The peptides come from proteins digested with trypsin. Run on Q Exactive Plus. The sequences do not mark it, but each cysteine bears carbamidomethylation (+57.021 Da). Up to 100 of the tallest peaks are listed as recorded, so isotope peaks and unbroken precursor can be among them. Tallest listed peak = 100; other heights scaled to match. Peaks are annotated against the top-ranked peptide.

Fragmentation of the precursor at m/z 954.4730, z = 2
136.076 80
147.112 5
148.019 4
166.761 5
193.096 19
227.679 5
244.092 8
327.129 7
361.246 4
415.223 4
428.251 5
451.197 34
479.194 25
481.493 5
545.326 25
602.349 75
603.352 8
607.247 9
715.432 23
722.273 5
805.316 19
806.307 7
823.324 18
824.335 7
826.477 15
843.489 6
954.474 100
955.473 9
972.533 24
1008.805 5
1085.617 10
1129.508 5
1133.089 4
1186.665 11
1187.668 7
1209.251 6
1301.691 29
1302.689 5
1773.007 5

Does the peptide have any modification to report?
Yes. To report: cyclisation to pyroglutamate on the N-terminus.

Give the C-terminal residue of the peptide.
K, that is, lysine.

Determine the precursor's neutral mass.
That works out to 1906.931 Da: (m/z − 1.00728) × 2.

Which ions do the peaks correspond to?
[(136.076, "immonium Y"), (147.112, "y1"), (244.092, "internal-QD"), (361.246, "y3"), (451.197, "a4"), (479.194, "b4"), (545.326, "y5"), (602.349, "y6"), (603.352, "y6+i"), (607.247, "b5"), (715.432, "y7"), (722.273, "b6"), (805.316, "b7-H2O"), (823.324, "b7"), (824.335, "b7+i"), (843.489, "y8"), (954.474, "parent(2+)"), (972.533, "y9"), (1085.617, "y10"), (1186.665, "y11"), (1187.668, "y11+i"), (1301.691, "y12"), (1302.689, "y12+i")]

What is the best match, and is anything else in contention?
[-17.0265]-QFGYQDTLEQLGPSTIK
Conf.: confident, 99%
Other candidates: none close

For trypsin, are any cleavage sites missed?
Missed sites: 0.

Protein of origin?
Zinc finger and SCAN domain-containing protein 21 (Zscan21, Q07231), residues 88 to 104.